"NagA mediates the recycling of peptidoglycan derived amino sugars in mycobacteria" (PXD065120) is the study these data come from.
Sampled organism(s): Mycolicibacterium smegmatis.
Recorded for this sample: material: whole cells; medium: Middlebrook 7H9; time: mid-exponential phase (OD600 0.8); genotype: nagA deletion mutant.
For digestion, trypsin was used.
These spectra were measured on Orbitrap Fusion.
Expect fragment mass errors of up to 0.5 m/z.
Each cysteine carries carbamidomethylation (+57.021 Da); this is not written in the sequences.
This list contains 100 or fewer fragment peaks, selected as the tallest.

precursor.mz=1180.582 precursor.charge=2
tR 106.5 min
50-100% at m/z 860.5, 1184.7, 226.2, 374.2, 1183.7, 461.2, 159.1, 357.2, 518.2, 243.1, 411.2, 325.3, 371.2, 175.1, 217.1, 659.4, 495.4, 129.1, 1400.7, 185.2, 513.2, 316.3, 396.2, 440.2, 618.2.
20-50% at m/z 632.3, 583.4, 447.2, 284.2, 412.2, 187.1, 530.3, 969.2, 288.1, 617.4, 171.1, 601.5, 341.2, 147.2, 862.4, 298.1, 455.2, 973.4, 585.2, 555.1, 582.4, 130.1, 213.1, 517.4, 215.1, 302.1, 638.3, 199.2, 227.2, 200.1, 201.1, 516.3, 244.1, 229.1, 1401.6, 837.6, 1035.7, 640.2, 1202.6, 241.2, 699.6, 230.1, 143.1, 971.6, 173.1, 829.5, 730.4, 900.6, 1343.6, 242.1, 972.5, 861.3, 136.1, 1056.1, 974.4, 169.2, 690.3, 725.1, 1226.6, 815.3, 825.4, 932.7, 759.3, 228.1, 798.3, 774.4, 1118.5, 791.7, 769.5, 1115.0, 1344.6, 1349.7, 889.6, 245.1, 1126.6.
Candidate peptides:
1. LMEWVAMVGCPIIGINDSAGAR (almost certain)
Modifications: only the fixed ones; Calculated monoisotopic mass: 2359.1487 Da; Source protein: Propionyl-CoA carboxylase beta chain (MSMEG_6391, A0R616); Species: Mycolicibacterium smegmatis
Identified fragments: 159.1 imm W, 175.1 y1, 217.1 a2, 245.1 b2, 374.2 y4 or b3, 461.2 y5, 659.4 b5, 690.3 y7, 730.4 b6, 860.5 y9, 1183.7 y12, 1343.6 y13, 1344.6 y13+i, 1400.7 y14, 1401.6 y14+i